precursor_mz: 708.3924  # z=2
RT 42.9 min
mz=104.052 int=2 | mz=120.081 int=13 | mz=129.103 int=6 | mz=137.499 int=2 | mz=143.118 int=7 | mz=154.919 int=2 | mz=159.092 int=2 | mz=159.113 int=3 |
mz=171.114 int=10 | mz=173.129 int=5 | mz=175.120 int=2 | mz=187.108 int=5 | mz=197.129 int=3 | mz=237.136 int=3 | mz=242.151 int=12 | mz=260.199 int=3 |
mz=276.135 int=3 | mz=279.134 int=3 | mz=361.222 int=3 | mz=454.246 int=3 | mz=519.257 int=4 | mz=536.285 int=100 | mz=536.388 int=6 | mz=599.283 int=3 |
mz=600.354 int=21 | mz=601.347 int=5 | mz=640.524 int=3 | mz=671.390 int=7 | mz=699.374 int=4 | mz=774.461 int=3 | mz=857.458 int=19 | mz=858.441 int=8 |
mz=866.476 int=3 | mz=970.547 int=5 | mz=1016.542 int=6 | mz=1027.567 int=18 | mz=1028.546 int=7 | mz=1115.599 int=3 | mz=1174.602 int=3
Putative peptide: GLAFGLGEAPGWLK
ID confidence: 0.99
Mods: none; Error: +6.6 ppm; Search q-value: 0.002; Protein: Heterodisulfide reductase subunit B (SAMN02745219_00999, A0A1M6DU41); Observed mass: 1414.770 Da; Order taken from the database: G1-L2, G7-E8, P10-W12, L13-K14
Marked peaks:
  120.081 Imm-F
  129.103 y1-H2O+
  143.118 a2+
  159.092 Imm-W
  171.114 b2+
  242.151 b3+
  260.199 y2+
  276.135 internal-AFG
  454.246 internal-PGWL
  600.354 y5+
  671.390 y6+
  857.458 y8+
  970.547 y9+
  1027.567 y10+

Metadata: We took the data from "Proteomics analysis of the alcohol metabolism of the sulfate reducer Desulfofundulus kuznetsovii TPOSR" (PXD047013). Biological source: Desulfofundulus sp. TPOSR. The study asks which enzymes a newly isolated thermophilic sulfate reducer uses to oxidise methanol, since its methyl transferase operon is incomplete. Cells were grown with sulfate and methanol, ethanol or lactate as electron donor, in medium with or without cobalt and vitamin B12, and whole-cell proteomes were compared by label-free quantification. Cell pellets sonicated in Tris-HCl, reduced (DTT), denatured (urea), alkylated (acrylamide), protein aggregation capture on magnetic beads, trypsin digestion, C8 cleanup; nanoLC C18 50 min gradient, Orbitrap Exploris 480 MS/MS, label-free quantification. The sample: strain: TPOSR (DSM 110707); genome: GCF_011393055.1; material: cells; treatment: lactate (20 mM) as electron donor; time: mid-exponential phase. Proteins were digested with trypsin. Fragment spectra were generated by HCD and measured on Orbitrap Exploris 480.